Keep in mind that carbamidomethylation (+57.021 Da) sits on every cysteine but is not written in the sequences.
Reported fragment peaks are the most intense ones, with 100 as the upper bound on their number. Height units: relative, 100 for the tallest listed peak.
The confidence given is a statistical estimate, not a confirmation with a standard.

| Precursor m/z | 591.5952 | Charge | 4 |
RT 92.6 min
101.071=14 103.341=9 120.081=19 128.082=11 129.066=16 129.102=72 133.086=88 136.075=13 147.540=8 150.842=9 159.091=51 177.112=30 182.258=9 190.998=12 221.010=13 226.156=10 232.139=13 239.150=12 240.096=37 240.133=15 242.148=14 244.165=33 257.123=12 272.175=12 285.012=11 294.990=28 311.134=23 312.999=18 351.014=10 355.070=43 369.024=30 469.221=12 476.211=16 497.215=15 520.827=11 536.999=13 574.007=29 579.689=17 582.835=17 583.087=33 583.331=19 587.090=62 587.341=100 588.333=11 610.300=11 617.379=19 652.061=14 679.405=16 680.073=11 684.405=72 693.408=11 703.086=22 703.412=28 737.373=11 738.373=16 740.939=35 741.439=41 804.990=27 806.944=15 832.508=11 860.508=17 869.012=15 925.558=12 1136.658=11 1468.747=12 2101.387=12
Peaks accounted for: 244.165 [y2 +PK] | 925.558 [y8] | 684.405 [y12++] | 740.939 [y13++ +I] | 804.990 [y14++ +K] | 536.999 [y14+++] | 869.012 [y15++ +Q] | 579.689 [y15+++] | 617.379 [y16+++ +I] | 679.405 [y17+++ +W] | 703.086 [y18+++ +A] | 257.123 [b2 +QQ] | 129.102 [y1-H2O] | 226.156 [y2-H2O] | 860.508 [y15-NH3++] | 240.096 [b2-NH3] | 311.134 [b3-NH3] | 497.215 [b4-NH3] | 610.300 [b5-NH3] | 737.373 [b6-H2O] | 101.071 [a1] | 587.090 [parent-H2O++++] | 587.341 [parent-NH3++++] | 242.148 [int IQ] | 159.091 [immonium W] | 741.439 [y13++ M+1]
Suggested sequence: QQAWIQKISELIKRPNVSPK (confidence 90%)
PTMs: none
Elemental formula: C107H179N31O29
Precursor mass error: +1.4 ppm
Matched intensity: 52%
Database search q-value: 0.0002
Measured neutral mass: 2362.352 Da
Residues whose order the peaks leave open: S9-I12, K13-S18, P19-K20

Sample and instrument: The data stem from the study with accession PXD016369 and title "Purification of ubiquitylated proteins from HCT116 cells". Sample: Homo sapiens. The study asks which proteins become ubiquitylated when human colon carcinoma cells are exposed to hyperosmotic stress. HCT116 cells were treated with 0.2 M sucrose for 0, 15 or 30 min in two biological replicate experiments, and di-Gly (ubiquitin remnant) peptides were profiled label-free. Conditions of this sample: strain: HCT116; material: cells; health: colon carcinoma; treatment: untreated; dose: 0 M; time: 0 min; extract: di-Gly peptide enrichment of TUBE-captured ubiquitylated proteins. Proteolysis was carried out with trypsin. The mass spectrometer used for acquisition was Q Exactive.